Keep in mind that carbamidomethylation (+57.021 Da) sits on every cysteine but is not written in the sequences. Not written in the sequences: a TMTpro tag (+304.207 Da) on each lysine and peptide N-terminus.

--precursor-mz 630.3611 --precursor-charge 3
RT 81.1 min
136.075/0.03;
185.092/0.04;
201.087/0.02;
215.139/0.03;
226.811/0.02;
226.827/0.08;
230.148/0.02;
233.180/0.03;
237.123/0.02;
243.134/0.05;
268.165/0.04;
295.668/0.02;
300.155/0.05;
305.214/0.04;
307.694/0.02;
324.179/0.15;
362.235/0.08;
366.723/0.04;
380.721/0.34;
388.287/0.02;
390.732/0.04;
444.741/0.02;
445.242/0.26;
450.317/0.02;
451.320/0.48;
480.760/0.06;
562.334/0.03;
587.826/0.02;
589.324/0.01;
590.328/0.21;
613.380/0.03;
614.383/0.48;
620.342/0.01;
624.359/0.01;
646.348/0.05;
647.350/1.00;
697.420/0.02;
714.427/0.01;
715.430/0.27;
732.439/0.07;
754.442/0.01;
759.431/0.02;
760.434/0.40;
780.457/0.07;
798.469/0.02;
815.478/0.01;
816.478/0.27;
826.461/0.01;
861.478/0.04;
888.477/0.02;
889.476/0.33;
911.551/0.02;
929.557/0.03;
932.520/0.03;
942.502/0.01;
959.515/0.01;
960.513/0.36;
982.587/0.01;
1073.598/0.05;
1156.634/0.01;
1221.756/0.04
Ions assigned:
136.075  imm(Y)
201.087  internal EA
215.139  internal LT
243.134  internal LE
300.155  internal GLE
305.214  tag ion
307.694  y2++
362.235  b1
451.320  y1
562.334  a3
590.328  b3
614.383  y2
624.359  prec-H2O+++
647.350  b4
697.420  y3-H2O
715.430  y3
732.439  a5
760.434  b5
798.469  y4-H2O
816.478  y4
861.478  a6
889.476  b6
911.551  y5-H2O
929.557  y5
932.520  a7
942.502  b7-H2O
960.513  b7
982.587  y6-H2O
1073.598  b8
1156.634  b9-H2O
Best candidate: GPMGLEALTTYK
Assignment confidence: 0.99
Lower-ranked matches: none
Modified residues: only the fixed ones; Share of listed intensity explained: 74%; Backbone bonds with an ion: 10 of 11; Precursor neutral mass: 1888.061 Da; Order not shown by the fragments: P2-M3

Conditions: The digestion used trypsin. The spectra were recorded on Orbitrap Fusion Lumos.